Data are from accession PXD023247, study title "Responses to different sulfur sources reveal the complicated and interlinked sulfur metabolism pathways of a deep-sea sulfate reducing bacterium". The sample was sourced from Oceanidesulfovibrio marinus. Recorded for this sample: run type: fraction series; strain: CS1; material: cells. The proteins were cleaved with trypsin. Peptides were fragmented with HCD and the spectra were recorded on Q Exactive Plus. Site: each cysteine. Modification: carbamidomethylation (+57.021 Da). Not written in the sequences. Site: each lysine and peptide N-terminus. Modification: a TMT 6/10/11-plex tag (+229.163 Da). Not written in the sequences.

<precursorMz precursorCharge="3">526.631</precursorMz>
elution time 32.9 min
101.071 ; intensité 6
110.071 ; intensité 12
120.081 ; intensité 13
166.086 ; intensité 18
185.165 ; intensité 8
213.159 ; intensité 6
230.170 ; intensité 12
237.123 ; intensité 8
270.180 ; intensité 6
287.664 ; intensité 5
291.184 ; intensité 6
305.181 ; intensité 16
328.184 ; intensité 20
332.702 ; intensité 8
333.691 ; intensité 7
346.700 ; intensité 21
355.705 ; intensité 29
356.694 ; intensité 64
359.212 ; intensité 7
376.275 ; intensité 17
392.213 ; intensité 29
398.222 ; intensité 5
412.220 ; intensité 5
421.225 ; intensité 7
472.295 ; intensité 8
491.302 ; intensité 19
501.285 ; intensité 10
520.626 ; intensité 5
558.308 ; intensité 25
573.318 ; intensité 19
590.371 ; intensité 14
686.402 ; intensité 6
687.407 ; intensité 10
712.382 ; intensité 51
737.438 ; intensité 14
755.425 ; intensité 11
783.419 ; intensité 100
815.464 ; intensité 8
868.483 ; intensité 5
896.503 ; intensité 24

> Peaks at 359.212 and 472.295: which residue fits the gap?
The gap amounts to 113.083; the matching residue is leucine or isoleucine (L/I) at residue mass 113.084.

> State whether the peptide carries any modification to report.
No modifications to list.

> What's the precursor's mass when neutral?
The value is 1576.871 Da, the product of (m/z − 1.00728) and 3.

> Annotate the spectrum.
y1 = 376.275, y2 = 491.302, y3 = 590.371, y4 = 737.438, y5 = 868.483, b1 = 359.212, b2 = 472.295, b3++ = 305.181, b4++ = 355.705, b5++ = 421.225, b4-H2O++ = 346.700, b5-H2O++ = 412.220, parent-H2O+++ = 520.626, imm(H) = 110.071, imm(F) = 120.081, intact tag = 230.170

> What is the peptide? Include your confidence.
EIHTMFVDK
Reliability: 99%

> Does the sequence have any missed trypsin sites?
None.

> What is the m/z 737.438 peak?
m/z 737.438 is due to y4, that is, the last 4 residues (FVDK), charge 1+.

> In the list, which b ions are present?
b1, b2, b3, b4 and b5.